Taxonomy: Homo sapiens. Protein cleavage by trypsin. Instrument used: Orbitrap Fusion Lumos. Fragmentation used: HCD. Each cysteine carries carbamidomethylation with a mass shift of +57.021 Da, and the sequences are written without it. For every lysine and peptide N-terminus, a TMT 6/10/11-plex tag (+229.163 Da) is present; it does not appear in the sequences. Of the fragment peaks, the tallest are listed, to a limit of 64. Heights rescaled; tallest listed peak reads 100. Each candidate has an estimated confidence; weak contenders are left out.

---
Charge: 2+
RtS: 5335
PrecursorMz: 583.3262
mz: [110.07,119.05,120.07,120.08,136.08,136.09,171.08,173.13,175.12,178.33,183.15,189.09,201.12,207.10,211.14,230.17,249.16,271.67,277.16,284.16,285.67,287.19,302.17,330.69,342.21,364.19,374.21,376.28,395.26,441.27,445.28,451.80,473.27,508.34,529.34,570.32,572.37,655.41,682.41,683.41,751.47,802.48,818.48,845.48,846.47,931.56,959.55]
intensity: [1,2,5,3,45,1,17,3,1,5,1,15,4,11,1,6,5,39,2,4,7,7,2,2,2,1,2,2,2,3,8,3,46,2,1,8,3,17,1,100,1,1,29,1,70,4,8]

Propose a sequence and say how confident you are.
GWPLYLST (near certain)

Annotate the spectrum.
120.07  y1
136.08  imm(Y)
173.13  internal LS-CO
183.15  internal PL-CO
189.09  y2-H2O
201.12  internal LS
207.10  y2
211.14  internal PL
230.17  cleaved tag
249.16  internal LY-CO
277.16  internal LY
287.19  b1
302.17  y3-H2O
364.19  internal YLS
374.21  internal PLY
445.28  a2
473.27  b2
570.32  b3
655.41  a4
683.41  b4
818.48  a5
846.47  b5
931.56  a6
959.55  b6

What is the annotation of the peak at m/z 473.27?
Ion b2 is the peak at m/z 473.27: the first 2 residues (GW), charge 1+.

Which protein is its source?
Isocitrate dehydrogenase [NADP] cytoplasmic (IDH1, O75874), residues 204 to 211.

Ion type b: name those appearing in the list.
b1, b2, b3, b4, b5 and b6.

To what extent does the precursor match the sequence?
Against the calculated m/z of 583.3264, the error is -0.3 ppm.